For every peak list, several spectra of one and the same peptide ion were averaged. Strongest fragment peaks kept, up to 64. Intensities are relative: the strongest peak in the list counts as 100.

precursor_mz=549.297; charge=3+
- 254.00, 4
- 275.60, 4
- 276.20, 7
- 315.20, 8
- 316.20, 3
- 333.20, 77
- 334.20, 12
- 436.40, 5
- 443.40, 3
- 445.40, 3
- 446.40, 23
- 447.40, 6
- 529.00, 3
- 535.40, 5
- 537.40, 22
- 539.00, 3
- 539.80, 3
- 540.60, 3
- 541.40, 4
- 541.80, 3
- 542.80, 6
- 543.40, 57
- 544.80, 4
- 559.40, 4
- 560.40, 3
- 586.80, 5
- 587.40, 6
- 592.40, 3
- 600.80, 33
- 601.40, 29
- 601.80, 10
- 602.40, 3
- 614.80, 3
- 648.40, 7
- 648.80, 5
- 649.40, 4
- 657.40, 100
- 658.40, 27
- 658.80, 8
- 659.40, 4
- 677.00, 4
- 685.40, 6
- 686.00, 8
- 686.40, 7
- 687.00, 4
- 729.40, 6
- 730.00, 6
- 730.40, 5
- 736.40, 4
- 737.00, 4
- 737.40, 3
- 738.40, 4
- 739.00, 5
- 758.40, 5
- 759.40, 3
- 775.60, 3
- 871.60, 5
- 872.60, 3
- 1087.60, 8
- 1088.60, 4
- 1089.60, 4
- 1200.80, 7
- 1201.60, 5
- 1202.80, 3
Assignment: GLGTSENVLSEILGTR
Est. probability: 99%
Next best: nothing close
Theoretical neutral mass: 1644.8683 Da
Share of listed intensity explained: 55%
Stretches of unproven order: G1-L2, G3-V8, S10-E11, T15-R16
Identified fragments:
| m/z | ion |
|---|---|
| 276.20 | y2 |
| 315.20 | y3-H2O |
| 333.20 | y3 |
| 446.40 | y4 |
| 447.40 | y4 M+1 |
| 541.40 | y5-H2O |
| 543.40 | precursor-H2O³⁺ |
| 559.40 | y5 |
| 600.80 | b12²⁺ |
| 657.40 | b13²⁺ |
| 738.40 | y14²⁺ |
| 758.40 | b8 |
| 759.40 | b8 M+1 |
| 775.60 | y7 |
| 1087.60 | b11 |
| 1088.60 | b11 M+1 |
| 1200.80 | b12 |

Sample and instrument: Species of origin: Danio rerio. Which fragmentation method? CID. Low-resolution MS/MS; allow 0.5 m/z on fragment masses.